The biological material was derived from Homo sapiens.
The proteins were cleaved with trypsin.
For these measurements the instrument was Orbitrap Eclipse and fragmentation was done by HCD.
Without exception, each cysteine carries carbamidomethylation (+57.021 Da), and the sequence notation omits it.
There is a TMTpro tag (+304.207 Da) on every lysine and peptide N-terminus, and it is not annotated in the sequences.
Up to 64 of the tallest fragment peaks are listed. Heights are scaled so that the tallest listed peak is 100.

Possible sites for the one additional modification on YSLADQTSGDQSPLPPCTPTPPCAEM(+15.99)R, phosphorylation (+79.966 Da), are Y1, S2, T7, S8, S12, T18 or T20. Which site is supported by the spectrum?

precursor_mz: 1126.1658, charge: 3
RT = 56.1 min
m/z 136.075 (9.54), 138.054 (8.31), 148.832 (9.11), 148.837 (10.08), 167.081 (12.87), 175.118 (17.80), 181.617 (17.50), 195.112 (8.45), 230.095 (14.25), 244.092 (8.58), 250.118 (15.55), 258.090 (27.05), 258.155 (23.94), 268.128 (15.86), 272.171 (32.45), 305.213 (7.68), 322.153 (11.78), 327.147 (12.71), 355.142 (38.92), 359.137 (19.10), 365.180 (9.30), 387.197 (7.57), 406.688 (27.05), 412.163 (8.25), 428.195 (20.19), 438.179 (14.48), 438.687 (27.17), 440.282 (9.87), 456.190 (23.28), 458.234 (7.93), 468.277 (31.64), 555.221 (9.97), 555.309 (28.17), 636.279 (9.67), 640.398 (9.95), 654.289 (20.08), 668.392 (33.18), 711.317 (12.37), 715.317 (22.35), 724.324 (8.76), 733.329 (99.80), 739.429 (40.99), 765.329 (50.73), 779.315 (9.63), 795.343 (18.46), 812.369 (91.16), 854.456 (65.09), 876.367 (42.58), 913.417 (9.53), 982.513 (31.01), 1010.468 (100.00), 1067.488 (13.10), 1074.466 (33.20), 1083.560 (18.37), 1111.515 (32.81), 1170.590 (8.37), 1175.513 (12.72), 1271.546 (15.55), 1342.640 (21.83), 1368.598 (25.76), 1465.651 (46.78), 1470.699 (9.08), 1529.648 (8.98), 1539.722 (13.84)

The evidence from b8 at 1170.590, b10 at 1342.640 and b11 at 1470.699 fits S12 and not S8. The assignment to S12 agrees with b7 at 1083.560, b10 at 1342.640 and b11 at 1470.699, while the assignment to T7 does not. The site that agrees with y13^2 at 765.329, y10 at 1175.513 and y13 at 1529.648 is S12 and not T18. The site turns out to be S12: YSLADQTSGDQS(+79.97)PLPPCTPTPPCAEM(+15.99)R.

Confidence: 99%
Peaks accounted for:
175.118	y1
322.153	y2
779.315	y6
876.367	y7
438.687	y7^2
1074.466	y9
1175.513	y10
1529.648	y13
765.329	y13^2
468.277	b1
555.309	b2
668.392	b3
739.429	b4
854.456	b5
982.513	b6
1083.560	b7
1170.590	b8
1342.640	b10
1470.699	b11
258.155	y2-64
387.197	y3-64
458.234	y4-64
715.317	y6-64
812.369	y7-64
406.688	y7-64^2
913.417	y8-64
1010.468	y9-64
1111.515	y10-64
1271.546	y11-64
1368.598	y12-64
1465.651	y13-64
733.329	y13-64^2
1539.722	b12-98
440.282	a1
640.398	a3
355.142	internal-PPC
359.137	internal-PCT
456.190	internal-PPCT
555.221	internal-PPCAE
654.289	internal-PPCTPT
136.075	imm Y
305.213	tag ion